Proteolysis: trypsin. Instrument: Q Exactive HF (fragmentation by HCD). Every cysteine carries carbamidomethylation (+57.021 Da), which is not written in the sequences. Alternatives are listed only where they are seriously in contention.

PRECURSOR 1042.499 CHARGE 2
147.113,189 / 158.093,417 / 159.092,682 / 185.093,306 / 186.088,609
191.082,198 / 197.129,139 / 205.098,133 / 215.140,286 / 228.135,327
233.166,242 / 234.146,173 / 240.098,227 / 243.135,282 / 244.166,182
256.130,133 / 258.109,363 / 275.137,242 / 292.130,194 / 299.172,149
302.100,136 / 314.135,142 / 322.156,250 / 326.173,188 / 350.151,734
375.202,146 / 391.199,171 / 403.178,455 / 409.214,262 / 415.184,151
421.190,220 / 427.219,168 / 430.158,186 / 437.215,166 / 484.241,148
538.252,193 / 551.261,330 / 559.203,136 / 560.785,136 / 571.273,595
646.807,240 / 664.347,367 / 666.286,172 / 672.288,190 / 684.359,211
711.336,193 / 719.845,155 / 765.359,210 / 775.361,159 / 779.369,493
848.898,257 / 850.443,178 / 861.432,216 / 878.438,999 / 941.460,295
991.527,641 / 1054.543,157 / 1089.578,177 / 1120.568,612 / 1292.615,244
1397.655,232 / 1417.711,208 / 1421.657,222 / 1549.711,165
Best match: ELTTEIDNNIEQISSYKS
Confidence: 90%
Elemental formula: C88H142N22O36 | Calculated monoisotopic mass: 2082.9957 Da | Matched intensity: 16% | Bond coverage: 8 of 17 | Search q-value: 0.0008 | Taxon: Homo sapiens | Measured neutral mass: 2082.983 Da | Peptide ends: one end was not made by the enzyme | Order not shown by the fragments: E1-L2, T3-I6, D7-N9, E11-Q12, S15-Y16, K17-S18
Annotated peaks:
215.14,a_2
234.15,y_2
243.14,b_2
326.17,b_3-H2O
427.22,b_4-H2O
484.24,y_4
571.27,y_5
684.36,y_6
941.46,y_8
1054.54,y_9
1397.66,y_12